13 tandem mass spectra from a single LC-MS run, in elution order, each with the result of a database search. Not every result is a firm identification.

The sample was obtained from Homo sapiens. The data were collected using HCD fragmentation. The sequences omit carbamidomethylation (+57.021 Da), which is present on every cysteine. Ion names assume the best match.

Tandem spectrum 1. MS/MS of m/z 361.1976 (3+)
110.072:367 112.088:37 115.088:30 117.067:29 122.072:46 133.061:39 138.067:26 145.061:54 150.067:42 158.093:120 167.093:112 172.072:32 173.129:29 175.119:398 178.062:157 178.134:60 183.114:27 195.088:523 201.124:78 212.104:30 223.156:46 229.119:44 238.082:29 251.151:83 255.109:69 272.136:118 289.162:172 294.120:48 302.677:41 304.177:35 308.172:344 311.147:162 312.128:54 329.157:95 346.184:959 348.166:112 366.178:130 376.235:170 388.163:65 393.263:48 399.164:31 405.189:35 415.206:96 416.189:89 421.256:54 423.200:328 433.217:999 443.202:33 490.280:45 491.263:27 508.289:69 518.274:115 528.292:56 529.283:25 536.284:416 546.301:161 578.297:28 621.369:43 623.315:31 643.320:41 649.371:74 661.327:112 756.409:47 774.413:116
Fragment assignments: 433.217 y4, 346.184 y3, 195.088 int(GH), 536.284 b5, 175.119 y1, 110.072 imm H, 308.172 b3, 423.200 int(GHLD), 289.162 y2, 546.301 y5, 366.178 int(HLD), 158.093 y1-NH3, 272.136 y2-NH3, 774.413 y7, 518.274 b5-H2O, 661.327 y6, 167.093 int(GH-CO), 415.206 y4-H2O, 329.157 y3-NH3, 416.189 y4-NH3, 251.151 int(HL), 201.124 int(LS), 649.371 b6, 508.289 a5, 528.292 y5-H2O, 421.256 b4, 145.061 int(SG), 393.263 a4, 756.409 y7-H2O, 223.156 int(HL-CO), 229.119 int(LD), 621.369 a6, 643.320 y6-H2O, 112.088 imm R-NH3, 172.072 int(GN), 173.129 int(LS-CO), 117.067 int(SG-CO), 183.114 int(LS-H2O)
Likeliest peptide: LGHLDLSGNR
ID confidence: 99%
Modified residues: none
Calculated mass: 1080.5676 Da
Cleavages seen: 7 of 9
Taxon: Homo sapiens

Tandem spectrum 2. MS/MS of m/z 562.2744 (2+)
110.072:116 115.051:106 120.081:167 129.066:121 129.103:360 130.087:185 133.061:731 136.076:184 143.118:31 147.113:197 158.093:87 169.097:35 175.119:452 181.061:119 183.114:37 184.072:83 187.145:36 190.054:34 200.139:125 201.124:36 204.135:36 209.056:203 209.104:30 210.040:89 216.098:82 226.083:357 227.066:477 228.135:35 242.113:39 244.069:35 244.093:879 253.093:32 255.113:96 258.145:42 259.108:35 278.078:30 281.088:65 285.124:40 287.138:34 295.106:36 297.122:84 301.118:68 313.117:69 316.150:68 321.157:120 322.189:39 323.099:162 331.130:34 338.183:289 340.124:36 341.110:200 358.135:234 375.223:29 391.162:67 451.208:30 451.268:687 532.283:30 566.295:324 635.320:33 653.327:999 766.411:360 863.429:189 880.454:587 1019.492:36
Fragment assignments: 653.327 y5, 244.093 b2, 451.268 y3, 880.454 y7, 227.066 b2-NH3, 175.119 y1, 766.411 y6, 226.083 b2-H2O, 566.295 y4, 338.183 y2, 358.135 b3, 341.110 b3-NH3, 863.429 y7-NH3, 136.076 imm Y, 200.139 int(NL-CO), 321.157 y2-NH3, 158.093 y1-NH3, 216.098 a2, 316.150 int(LSD), 183.114 int(LS-H2O), 201.124 int(LS), 340.124 b3-H2O, 228.135 int(NL), 635.320 y5-H2O
Likeliest peptide: DQNLSDLYR
ID confidence: 99%
Modified residues: none
Calculated mass: 1122.5306 Da
Cleavages seen: 7 of 8
Taxon: Homo sapiens

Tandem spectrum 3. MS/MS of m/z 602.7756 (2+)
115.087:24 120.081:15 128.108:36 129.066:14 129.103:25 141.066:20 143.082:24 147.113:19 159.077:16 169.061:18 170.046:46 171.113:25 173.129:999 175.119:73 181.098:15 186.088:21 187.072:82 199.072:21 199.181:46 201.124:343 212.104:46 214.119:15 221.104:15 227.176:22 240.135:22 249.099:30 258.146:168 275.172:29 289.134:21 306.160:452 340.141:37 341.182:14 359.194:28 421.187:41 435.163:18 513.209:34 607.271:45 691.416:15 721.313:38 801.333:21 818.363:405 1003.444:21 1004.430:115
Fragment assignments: 173.129 a2, 306.160 y2, 818.363 y6, 201.124 b2, 258.146 b3, 1004.430 y8, 187.072 int(GQ(+0.98)), 175.119 y1, 212.104 int(PN), 607.271 y4, 421.187 y3, 721.313 y5, 513.209 int(PNWD), 171.113 int(LG), 240.135 b3-H2O, 801.333 y6-NH3, 289.134 y2-NH3, 159.077 int(GQ(+0.98)-CO)
Likeliest peptide: SLGQ(+0.98)PNWDMR
ID confidence: 99%
Modified residues: deamidation on Q4
Calculated mass: 1203.5343 Da
Cleavages seen: 8 of 9
Taxon: Homo sapiens

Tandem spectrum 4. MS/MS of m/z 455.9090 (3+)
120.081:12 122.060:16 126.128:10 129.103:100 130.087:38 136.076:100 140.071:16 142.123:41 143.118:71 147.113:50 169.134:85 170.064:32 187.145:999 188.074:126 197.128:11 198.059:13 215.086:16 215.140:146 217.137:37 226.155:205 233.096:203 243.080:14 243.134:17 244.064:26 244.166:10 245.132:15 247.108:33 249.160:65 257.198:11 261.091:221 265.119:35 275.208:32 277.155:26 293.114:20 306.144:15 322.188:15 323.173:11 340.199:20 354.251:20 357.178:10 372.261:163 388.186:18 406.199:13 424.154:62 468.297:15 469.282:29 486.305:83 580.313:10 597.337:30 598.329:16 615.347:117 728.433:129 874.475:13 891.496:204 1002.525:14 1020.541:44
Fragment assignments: 187.145 a2, 261.091 int(ME), 226.155 int(PK), 891.496 y7, 233.096 int(ME-CO), 372.261 y3, 215.140 b2, 728.433 y6, 615.347 y5, 129.103 y1-H2O, 136.076 imm Y, 486.305 y4, 249.160 int(YL-CO), 424.154 int(MEY), 147.113 y1, 1020.541 y8, 130.087 y1-NH3, 217.137 int(LM-CO), 265.119 int(EY-CO), 275.208 y2, 597.337 y5-H2O, 469.282 y4-NH3, 277.155 int(YL), 354.251 y3-H2O, 340.199 int(NPK), 293.114 int(EY), 388.186 int(EYL-H2O), 243.134 int(LE), 468.297 y4-H2O, 245.132 int(LM), 243.080 int(ME-H2O), 1002.525 y8-H2O, 406.199 int(EYL), 874.475 y7-NH3, 257.198 y2-H2O, 197.128 b2-H2O, 357.178 int(LEN)
Likeliest peptide: TLMEYLENPKK
ID confidence: 99%
Modified residues: none
Calculated mass: 1364.7010 Da
Cleavages seen: 9 of 10
Taxon: Homo sapiens

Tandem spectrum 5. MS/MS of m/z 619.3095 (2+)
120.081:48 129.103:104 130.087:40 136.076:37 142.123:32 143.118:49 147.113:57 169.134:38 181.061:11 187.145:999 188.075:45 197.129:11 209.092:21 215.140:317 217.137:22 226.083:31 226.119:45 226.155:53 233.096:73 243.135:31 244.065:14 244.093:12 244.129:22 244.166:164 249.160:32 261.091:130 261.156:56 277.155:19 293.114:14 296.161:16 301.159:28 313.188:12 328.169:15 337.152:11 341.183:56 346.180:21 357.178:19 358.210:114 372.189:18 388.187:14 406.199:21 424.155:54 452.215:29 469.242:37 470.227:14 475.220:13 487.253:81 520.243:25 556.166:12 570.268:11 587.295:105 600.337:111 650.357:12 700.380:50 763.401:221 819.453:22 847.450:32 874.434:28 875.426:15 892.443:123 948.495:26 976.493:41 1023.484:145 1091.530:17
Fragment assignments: 187.145 a2, 215.140 b2, 763.401 y6, 244.166 y2, 1023.484 y8, 261.091 int(ME), 892.443 y7, 358.210 y3, 600.337 y5, 129.103 y1-H2O, 487.253 y4, 233.096 int(ME-CO), 147.113 y1, 341.183 y3-NH3, 424.155 int(MEY), 226.155 y2-H2O, 130.087 y1-NH3, 136.076 imm Y, 469.242 y4-H2O, 249.160 int(YL-CO), 243.135 int(LE), 226.083 int(EN-H2O), 874.434 y7-H2O, 520.243 int(YLEN), 346.180 b3, 406.199 int(EYL), 277.155 int(YL), 357.178 int(LEN), 328.169 b3-H2O, 293.114 int(EY), 388.187 int(EYL-H2O), 470.227 y4-NH3, 475.220 b4, 244.093 int(EN), 197.129 b2-H2O
Likeliest peptide: TLMEYLENPK
ID confidence: 99%
Modified residues: none
Calculated mass: 1236.6060 Da
Cleavages seen: 8 of 9
Taxon: Homo sapiens

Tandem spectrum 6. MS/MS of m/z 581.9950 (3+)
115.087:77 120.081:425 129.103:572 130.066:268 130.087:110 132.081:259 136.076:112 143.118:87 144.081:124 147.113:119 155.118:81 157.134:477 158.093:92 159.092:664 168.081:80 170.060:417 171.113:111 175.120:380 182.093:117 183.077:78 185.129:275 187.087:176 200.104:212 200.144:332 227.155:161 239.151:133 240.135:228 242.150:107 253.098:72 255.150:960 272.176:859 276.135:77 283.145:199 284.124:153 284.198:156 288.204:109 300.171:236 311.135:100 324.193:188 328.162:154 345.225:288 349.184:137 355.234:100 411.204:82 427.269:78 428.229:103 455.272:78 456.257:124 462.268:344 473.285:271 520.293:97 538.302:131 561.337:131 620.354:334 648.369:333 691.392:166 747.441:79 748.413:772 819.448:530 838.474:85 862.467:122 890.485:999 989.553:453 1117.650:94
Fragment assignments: 890.485 y9, 748.413 y7, 819.448 y8, 989.553 y10, 120.081 imm F, 175.120 y1, 620.354 y5, 345.225 y3, 473.285 y4, 200.104 int(AAG), 691.392 y6, 456.257 y4-NH3, 288.204 y2, 242.150 int(VAA), 158.093 y1-NH3, 427.269 int(NKLA), 455.272 y4-H2O, 276.135 int(GAF)
Likeliest peptide: N(+0.98)GNKLARVAAGAFQGLR
ID confidence: 75%
Competing matches: NGN(+0.98)KLARVAAGAFQGLR [20%]
The peaks do not settle the modification site.
Taxon: Homo sapiens

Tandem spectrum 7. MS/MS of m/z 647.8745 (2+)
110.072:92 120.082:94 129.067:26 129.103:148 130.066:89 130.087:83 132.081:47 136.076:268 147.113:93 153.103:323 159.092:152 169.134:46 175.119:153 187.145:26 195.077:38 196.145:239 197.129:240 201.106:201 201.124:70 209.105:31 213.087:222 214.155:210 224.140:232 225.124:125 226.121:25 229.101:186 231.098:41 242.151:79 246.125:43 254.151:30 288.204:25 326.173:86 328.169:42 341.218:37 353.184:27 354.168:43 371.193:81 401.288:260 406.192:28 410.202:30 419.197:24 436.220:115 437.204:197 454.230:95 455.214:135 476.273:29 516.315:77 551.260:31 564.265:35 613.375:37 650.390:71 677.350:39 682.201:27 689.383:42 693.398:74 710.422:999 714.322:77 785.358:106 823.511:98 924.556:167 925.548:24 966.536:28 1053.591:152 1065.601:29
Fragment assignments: 710.422 y6, 401.288 y3, 224.140 b2-H2O, 213.087 int(PD), 214.155 a2, 924.556 y8, 175.119 y1, 1053.591 y9, 455.214 b4-NH3, 225.124 b2-NH3, 823.511 y7, 454.230 b4-H2O, 326.173 int(PDL), 371.193 b3, 242.151 b2, 516.315 y4, 693.398 y6-NH3, 354.168 b3-NH3, 231.098 int(ET), 613.375 y5, 353.184 b3-H2O, 288.204 y2
Likeliest peptide: QLETLPPDLLR
ID confidence: 99%
Modified residues: none
Calculated mass: 1293.7293 Da
Cleavages seen: 9 of 10
Taxon: Homo sapiens

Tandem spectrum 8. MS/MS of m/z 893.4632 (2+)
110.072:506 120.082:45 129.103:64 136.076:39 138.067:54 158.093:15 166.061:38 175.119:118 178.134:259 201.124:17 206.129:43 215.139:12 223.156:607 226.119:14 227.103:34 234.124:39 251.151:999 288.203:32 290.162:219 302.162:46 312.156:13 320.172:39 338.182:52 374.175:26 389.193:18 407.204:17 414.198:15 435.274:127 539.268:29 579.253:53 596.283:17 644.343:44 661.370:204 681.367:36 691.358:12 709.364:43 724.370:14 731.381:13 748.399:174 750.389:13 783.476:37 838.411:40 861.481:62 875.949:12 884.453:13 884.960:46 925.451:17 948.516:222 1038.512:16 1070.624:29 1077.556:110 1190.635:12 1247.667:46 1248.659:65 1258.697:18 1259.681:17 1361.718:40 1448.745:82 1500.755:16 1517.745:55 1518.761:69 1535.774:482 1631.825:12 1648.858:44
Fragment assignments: 251.151 b2, 223.156 a2, 110.072 imm H, 1535.774 y14, 948.516 y8, 661.370 y5, 748.399 y6, 435.274 y3, 175.119 y1, 1077.556 y9, 1448.745 y13, 1518.761 y14-NH3, 861.481 y7, 1517.745 y14-H2O, 579.253 b6-NH3, 338.182 b3, 884.960 precursor-NH3++, 1247.667 y11, 120.082 imm F, 1648.858 y15, 644.343 y5-NH3, 709.364 b7, 838.411 b8, 1361.718 y12, 320.172 b3-H2O, 681.367 y12++, 227.103 int(PE), 288.203 y2, 374.175 int(PEF), 407.204 b4-H2O, 925.451 b9, 201.124 int(LS), 596.283 b6, 1038.512 b10, 158.093 y1-NH3, 414.198 int(NGLE), 884.453 precursor-H2O++, 731.381 y6-NH3, 1631.825 y15-NH3, 691.358 b7-H2O, 1190.635 y10
Likeliest peptide: HLSSNGLESLSPEFLR
ID confidence: 99%
Modified residues: none
Calculated mass: 1784.9057 Da
Cleavages seen: 14 of 15
Taxon: Homo sapiens

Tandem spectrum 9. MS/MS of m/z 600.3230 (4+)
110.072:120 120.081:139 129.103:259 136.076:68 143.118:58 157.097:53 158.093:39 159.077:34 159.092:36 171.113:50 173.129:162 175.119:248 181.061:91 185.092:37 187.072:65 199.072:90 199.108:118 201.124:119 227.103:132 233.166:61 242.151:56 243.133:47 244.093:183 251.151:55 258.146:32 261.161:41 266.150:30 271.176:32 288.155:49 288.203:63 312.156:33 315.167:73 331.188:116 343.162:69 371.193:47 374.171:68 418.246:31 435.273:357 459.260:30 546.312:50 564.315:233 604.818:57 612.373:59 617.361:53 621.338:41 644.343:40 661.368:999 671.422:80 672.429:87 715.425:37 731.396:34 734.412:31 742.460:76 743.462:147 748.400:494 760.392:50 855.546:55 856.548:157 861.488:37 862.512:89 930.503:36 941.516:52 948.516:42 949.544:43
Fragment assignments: 661.368 y5, 748.400 y6, 435.273 y3, 175.119 y1, 564.315 y4, 173.129 int(LS-CO), 120.081 imm F, 227.103 int(PE), 110.072 imm H, 201.124 int(LS), 199.108 int(PE-CO), 331.188 y5++, 862.512 b7, 374.171 int(PEF), 288.203 y2, 233.166 int(FL-CO), 612.373 b5, 143.118 int(GL-CO), 604.818 b11++, 242.151 int(LQ), 251.151 int(LH), 157.097 int(SP-CO), 171.113 int(GL), 760.392 b14-H2O++, 288.155 int(LSS), 243.133 int(EL), 371.193 int(LQE), 949.544 b8, 948.516 y8, 261.161 int(FL), 644.343 y5-NH3, 158.093 y1-NH3, 185.092 int(SP), 861.488 y7, 930.503 y8-H2O, 271.176 y2-NH3, 418.246 y3-NH3
Likeliest peptide: KLQELHLSSN(+0.98)GLESLSPEFLR
ID confidence: 99%
Modified residues: deamidation on N10
Calculated mass: 2397.2540 Da
Cleavages seen: 12 of 20
Taxon: Homo sapiens

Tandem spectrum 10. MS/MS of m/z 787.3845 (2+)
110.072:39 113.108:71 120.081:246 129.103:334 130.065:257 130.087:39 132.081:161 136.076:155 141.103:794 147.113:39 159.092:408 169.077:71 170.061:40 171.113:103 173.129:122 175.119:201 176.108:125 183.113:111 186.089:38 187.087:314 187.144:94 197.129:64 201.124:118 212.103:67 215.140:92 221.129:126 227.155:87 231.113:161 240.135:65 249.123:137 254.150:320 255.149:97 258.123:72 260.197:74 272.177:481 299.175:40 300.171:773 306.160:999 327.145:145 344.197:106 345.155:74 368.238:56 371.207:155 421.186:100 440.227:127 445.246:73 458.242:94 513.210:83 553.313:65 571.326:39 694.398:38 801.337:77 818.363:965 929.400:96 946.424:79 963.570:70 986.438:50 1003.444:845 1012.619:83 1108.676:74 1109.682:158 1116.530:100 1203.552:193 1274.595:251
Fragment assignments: 306.160 y2, 818.363 y6, 1003.444 y8, 300.171 b2, 272.177 a2, 159.092 imm W, 1274.595 y11, 175.119 y1, 1203.552 y10, 371.207 b3, 327.145 int(WAS-H2O), 440.227 b4-H2O, 173.129 int(SL-CO), 201.124 int(SL), 183.113 int(SL-H2O), 171.113 int(LG), 1116.530 y9, 421.186 y3, 929.400 y7-NH3, 458.242 b4, 513.210 int(PNWD), 946.424 y7, 801.337 y6-NH3, 345.155 int(WAS), 258.123 int(WA), 212.103 int(PN), 553.313 b5-H2O, 299.175 int(LGQ), 571.326 b5, 186.089 int(GQ)
Likeliest peptide: LWASLGQPNWDMR
ID confidence: 99%
Modified residues: none
Calculated mass: 1572.7507 Da
Cleavages seen: 9 of 12
Taxon: Homo sapiens

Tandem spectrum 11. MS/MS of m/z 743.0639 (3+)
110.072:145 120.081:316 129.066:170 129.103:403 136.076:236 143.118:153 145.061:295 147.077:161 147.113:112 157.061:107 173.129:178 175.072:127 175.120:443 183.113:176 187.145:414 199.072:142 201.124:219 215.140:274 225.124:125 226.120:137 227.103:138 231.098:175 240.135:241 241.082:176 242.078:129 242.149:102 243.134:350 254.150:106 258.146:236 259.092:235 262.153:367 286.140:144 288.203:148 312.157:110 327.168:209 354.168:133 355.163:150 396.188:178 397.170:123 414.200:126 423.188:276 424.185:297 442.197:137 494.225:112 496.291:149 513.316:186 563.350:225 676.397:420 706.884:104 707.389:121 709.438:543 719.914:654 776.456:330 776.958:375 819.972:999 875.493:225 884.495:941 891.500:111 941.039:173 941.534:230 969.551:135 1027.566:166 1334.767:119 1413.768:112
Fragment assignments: 819.972 y14++, 884.495 y15++, 719.914 y12++, 709.438 y6, 175.120 y1, 676.397 y11++, 776.958 y13++ isotope, 243.134 int(LE), 776.456 y13++, 120.081 imm F, 215.140 int(LE-CO), 941.534 y16++ isotope, 875.493 y15-H2O++, 563.350 y9++, 201.124 int(SL), 513.316 y4, 173.129 int(SL-CO), 183.113 int(SL-H2O), 941.039 y16++, 147.077 a2, 496.291 y4-NH3, 288.203 y2, 286.140 int(N(+0.98)GL), 227.103 int(PE), 226.120 int(PQ), 442.197 b5-H2O, 969.551 y17++, 175.072 b2, 225.124 int(LE-H2O), 1334.767 y11-NH3, 157.061 b2-H2O, 242.149 int(QL)
Likeliest peptide: SSN(+0.98)GLESLSPEFLRPVPQLR
ID confidence: 99%
Modified residues: deamidation on N3
Calculated mass: 2226.1644 Da
Cleavages seen: 13 of 19
Taxon: Homo sapiens

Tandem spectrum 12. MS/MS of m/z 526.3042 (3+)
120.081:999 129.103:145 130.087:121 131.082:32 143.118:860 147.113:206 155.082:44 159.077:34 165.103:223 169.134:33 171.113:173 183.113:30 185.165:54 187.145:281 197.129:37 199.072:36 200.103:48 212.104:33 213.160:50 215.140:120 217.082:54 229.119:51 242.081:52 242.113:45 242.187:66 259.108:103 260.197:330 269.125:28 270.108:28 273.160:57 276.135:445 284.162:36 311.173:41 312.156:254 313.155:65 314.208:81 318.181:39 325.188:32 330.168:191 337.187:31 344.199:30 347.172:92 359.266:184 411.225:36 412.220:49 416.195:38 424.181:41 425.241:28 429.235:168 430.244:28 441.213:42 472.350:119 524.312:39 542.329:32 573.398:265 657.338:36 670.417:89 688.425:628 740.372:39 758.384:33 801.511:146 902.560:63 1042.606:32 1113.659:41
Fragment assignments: 120.081 imm F, 143.118 a2, 688.425 y6, 276.135 int(FQ), 260.197 y2, 187.145 int(TL-CO), 573.398 y5, 312.156 int(TLD-H2O), 147.113 y1, 330.168 int(TLD), 359.266 y3, 171.113 b2, 429.235 int(DTLV), 801.511 y7, 129.103 y1-H2O, 130.087 y1-NH3, 215.140 int(TL), 472.350 y4, 347.172 int(FQA), 670.417 y6-H2O, 314.208 int(TLV), 242.187 y2-H2O, 902.560 y8, 185.165 int(LV-CO), 217.082 int(DT), 229.119 int(LD), 213.160 int(LV), 200.103 int(QA), 1113.659 y11-H2O, 318.181 b3, 197.129 int(TL-H2O), 199.072 int(DT-H2O), 657.338 b7-H2O, 159.077 int(AS), 758.384 b8-H2O, 131.082 int(AS-CO)
Likeliest peptide: GLFQASATLDTLVLK
ID confidence: 99%
Modified residues: none
Calculated mass: 1575.8872 Da
Cleavages seen: 10 of 14
Taxon: Homo sapiens

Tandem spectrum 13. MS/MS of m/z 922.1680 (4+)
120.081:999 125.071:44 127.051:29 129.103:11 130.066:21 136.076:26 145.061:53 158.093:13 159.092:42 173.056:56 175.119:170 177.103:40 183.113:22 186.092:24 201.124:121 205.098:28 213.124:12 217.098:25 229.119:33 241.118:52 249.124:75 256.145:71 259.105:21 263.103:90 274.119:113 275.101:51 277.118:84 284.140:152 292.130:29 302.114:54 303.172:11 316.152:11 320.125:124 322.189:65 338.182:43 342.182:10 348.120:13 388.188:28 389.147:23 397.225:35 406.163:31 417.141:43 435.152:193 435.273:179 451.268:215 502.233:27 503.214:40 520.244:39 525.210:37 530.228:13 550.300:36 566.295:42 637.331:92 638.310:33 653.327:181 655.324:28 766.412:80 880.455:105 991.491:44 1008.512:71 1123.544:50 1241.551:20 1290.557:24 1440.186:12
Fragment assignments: 120.081 imm F, 451.268 y3, 435.152 int(DGFD), 653.327 y5, 175.119 y1, 284.140 int(PW), 320.125 int(DGF), 201.124 b2, 274.119 int(WD-CO), 880.455 y7, 263.103 int(FD), 766.412 y6, 1008.512 y8, 256.145 int(PW-CO), 173.056 int(DG), 302.114 int(WD), 145.061 int(SG), 1123.544 y9, 991.491 y8-NH3, 338.182 y2, 159.092 imm W, 566.295 y4, 177.103 int(GF-CO), 397.225 int(PWI), 229.119 int(DI), 127.051 int(SG-H2O), 205.098 int(GF), 136.076 imm Y, 389.147 int(ICD), 183.113 b2-H2O, 259.105 int(SGN), 158.093 y1-NH3, 316.152 int(DIS)
Likeliest peptide: SLGQPNWDM(+15.99)RDGFDISGNPWICDQNLSDLYR
ID confidence: 90%
Modified residues: oxidation on M9
Calculated mass: 3684.6362 Da
Cleavages seen: 10 of 30
Taxon: Homo sapiens